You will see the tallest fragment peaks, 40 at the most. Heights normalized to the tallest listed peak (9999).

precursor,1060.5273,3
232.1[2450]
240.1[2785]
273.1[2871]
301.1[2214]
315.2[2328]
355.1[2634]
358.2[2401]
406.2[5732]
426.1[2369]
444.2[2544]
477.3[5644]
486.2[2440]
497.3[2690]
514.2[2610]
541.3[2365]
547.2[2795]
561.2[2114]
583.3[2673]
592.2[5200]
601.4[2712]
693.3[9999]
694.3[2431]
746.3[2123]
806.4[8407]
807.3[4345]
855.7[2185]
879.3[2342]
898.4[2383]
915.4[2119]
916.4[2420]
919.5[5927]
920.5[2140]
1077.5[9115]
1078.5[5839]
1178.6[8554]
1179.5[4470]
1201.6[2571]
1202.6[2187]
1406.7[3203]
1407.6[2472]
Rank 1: GTNLQSSNLLC(cam)ASVEQADLTGTLLTDAC(cam)VK
Probability: 90%
Elemental formula: C131H223N37O50S2 | Calculated mass: 3178.5486 Da | Precursor mass error: +3.6 ppm | Share of listed intensity explained: 75% | Bonds covered: 13 of 29 | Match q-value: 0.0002 | Measured neutral mass: 3178.560 Da
Fragment assignments:
232.1[2450] [?]
240.1[2785] [?]
273.1[2871] [b3]
301.1[2214] [b6++]
315.2[2328] [?]
355.1[2634] [?]
358.2[2401] [a4]
406.2[5732] [y3]
426.1[2369] [?]
444.2[2544] [?]
477.3[5644] [y4]
486.2[2440] [a5]
497.3[2690] [b5-NH3]
514.2[2610] [b5]
541.3[2365] [?]
547.2[2795] [?]
561.2[2114] [?]
583.3[2673] [b6-H2O]
592.2[5200] [y5]
601.4[2712] [b6]
693.3[9999] [y6]
694.3[2431] [y6 iso1]
746.3[2123] [?]
806.4[8407] [y7]
807.3[4345] [y7 iso1]
855.7[2185] [?]
879.3[2342] [?]
898.4[2383] [b9-NH3]
915.4[2119] [b9]
916.4[2420] [?]
919.5[5927] [y8]
920.5[2140] [y8 iso1]
1077.5[9115] [y10]
1078.5[5839] [y10 iso1]
1178.6[8554] [y11]
1179.5[4470] [y11 iso1]
1201.6[2571] [?]
1202.6[2187] [?]
1406.7[3203] [y13]
1407.6[2472] [y13 iso1]

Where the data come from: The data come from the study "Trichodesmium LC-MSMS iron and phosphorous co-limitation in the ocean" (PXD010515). The sample was taken from Trichodesmium erythraeum IMS101. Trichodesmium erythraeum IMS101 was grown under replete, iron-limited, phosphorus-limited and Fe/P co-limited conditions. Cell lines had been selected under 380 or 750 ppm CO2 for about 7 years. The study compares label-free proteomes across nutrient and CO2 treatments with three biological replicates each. Conditions of this sample: strain: IMS101. Digestion was done with trypsin. Mass spectrometer used: Orbitrap Fusion. Fragment m/z values are accurate only to about 0.5.